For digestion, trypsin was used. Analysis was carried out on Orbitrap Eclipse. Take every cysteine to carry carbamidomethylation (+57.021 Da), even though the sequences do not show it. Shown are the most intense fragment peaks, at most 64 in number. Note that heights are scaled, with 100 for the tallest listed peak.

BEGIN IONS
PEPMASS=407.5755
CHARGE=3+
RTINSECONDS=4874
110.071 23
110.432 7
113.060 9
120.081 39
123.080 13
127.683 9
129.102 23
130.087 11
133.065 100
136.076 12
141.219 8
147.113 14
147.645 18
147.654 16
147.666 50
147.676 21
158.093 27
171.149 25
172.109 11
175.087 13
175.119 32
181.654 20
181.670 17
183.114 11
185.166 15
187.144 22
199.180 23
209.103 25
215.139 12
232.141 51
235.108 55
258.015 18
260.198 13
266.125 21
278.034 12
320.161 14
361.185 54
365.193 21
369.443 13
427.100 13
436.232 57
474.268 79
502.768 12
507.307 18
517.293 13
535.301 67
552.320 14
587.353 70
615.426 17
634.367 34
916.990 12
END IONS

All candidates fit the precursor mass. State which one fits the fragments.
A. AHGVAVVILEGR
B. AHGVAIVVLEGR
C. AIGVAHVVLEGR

A. Matches among the b and y ions: 11 for A, 8 for B and 4 for C.

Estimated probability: 0.99
Marked peaks: 474.268 (y4), 587.353 (y5), 535.301 (b6), 436.232 (b5), 361.185 (y3), 232.141 (y2), 634.367 (b7), 175.119 (y1), 158.093 (y1-NH3), 209.103 (b2), 110.071 (immonium H), 365.193 (b4), 266.125 (b3), 507.307 (a6), 517.293 (b6-H2O)